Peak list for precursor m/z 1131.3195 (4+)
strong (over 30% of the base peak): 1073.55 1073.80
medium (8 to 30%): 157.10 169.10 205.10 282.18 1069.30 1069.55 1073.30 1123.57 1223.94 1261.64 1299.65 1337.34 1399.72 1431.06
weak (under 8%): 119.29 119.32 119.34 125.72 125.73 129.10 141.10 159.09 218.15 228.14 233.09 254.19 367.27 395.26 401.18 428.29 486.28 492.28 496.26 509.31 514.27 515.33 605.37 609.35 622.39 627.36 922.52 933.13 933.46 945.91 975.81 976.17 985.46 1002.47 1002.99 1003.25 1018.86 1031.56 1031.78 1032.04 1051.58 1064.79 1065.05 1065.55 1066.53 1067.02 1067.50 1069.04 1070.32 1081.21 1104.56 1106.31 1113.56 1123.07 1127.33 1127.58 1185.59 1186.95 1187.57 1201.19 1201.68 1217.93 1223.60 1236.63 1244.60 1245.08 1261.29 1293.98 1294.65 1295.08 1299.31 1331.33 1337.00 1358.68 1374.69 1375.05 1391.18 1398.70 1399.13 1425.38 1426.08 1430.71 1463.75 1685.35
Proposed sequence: TMPAILNLNWGAWEKPLVDQIKLPAEMWERNEGTNEEAK [good, 90%]
Formula: C202H313N53O61S2 | Calculated mass: 4521.2461 Da | Explained intensity: 58% | Bonds covered: 17 of 38 | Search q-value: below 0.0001 | Protein match: Verru_Chthon cassette protein A (Amuc_0172, B2ULX2) | Location: 708-746 | Taxon: Akkermansia muciniphila | Neutral mass: 4521.249 Da | Residues the ladder does not order: T1-M2, P3-A4, A12-W13, P16-V18, D19-Q20, I21-K22, P24-E37, A38-K39
Labelled peaks:
218.15  y2
945.91  y16 2+
1002.47  y17 2+
1123.07  y19 2+
1244.60  y21 2+
933.13  y24 3+
975.81  y25 3+
1018.86  y26 3+
1104.56  y28 3+
1123.57  y29 3+
1185.59  y30 3+
1223.60  y31 3+
1261.29  y32 3+
1299.31  y33 3+
1337.00  y34 3+
1374.69  y35 3+
1430.71  y37 3+
1073.30  y37 4+
233.09  b2
401.18  b4
514.27  b5
627.36  b6
129.10  y1-H2O
496.26  b5-H2O
609.35  b6-H2O
205.10  a2
486.28  a5
159.09  W immonium
933.46  y24 3+ 13C
1073.55  y37 4+ 13C
1073.80  y37 4+ 13C2
1223.94  y31 3+ 13C
1261.64  y32 3+ 13C
1299.65  y33 3+ 13C
1337.34  y34 3+ 13C

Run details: The sample comes from Akkermansia muciniphila ATCC BAA-835. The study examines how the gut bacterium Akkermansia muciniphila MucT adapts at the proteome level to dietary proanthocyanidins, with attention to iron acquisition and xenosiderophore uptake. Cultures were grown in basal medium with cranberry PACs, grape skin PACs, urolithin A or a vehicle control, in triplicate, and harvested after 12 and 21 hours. The sample: strain: MucT (ATCC BAA-835); material: cells; medium: basal medium; treatment: vehicle control; time: 12 h. Digestion enzyme: trypsin. These are HCD spectra acquired on Orbitrap Exploris 480.